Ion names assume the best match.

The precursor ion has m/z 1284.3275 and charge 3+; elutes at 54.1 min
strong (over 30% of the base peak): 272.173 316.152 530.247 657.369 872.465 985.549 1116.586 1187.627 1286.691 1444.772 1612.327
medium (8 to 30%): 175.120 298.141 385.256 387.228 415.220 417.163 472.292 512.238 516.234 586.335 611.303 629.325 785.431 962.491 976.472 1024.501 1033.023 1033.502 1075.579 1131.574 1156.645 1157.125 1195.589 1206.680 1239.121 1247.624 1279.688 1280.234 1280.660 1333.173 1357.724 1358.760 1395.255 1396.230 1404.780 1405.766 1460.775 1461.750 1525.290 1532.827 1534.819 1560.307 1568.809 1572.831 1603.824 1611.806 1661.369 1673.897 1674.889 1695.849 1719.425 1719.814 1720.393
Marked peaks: 175.120 [y1 +R], 272.173 [y2 +P], 385.256 [y3 +L], 472.292 [y4 +S], 586.335 [y5 +N], 657.369 [y6 +A], 785.431 [y7 +Q], 872.465 [y8 +S], 985.549 [y9 +L], 1116.586 [y10 +M], 1187.627 [y11 +A], 1286.691 [y12 +V], 1357.724 [y13 +A], 1444.772 [y14 +S], 1572.831 [y15 +Q], 1673.897 [y16 +T], 1156.645 [y21^2], 1279.688 [y23^2 +FV], 1611.806 [y29^2], 1661.369 [y30^2 +V], 316.152 [b3 +ISD], 415.220 [b4 +V], 530.247 [b5 +D], 629.325 [b6 +V], 976.472 [b17^2], 1033.023 [b18^2 +I], 1247.624 [b22^2], 298.141 [b3-H2O], 512.238 [b5-H2O], 611.303 [b6-H2O], 1024.501 [b18-NH3^2], 1131.574 [b20-NH3^2], 1195.589 [b21-NH3^2], 1239.121 [b22-NH3^2], 387.228 [a4], 417.163 [int SDVD], 1674.889 [y16 M+1]
Shortlist: {"ISDVDVSSEMTEFVRQQILTQSAVAMLSQANSLPR": 0.99}
Modified residues: none | Calculated monoisotopic mass: 3849.9241 Da | Precursor error: +9.5 ppm | Matched intensity: 66% | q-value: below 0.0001 | From protein: Flagellin (DVU_2444, Q729A8) | Stretches of unproven order: I1-D3, S7-E12, F13-V14, R15-Q17

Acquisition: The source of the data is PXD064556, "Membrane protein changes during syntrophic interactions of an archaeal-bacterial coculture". Species in the dataset: Nitratidesulfovibrio vulgaris str. Hildenborough and Methanococcus maripaludis S2. The sample: material: whole cells; medium: CCMA medium, anaerobic, 37 °C; time: stationary phase. Cleaved with trypsin. The fragmentation method was HCD, and the measurements were made on Orbitrap Exploris 480.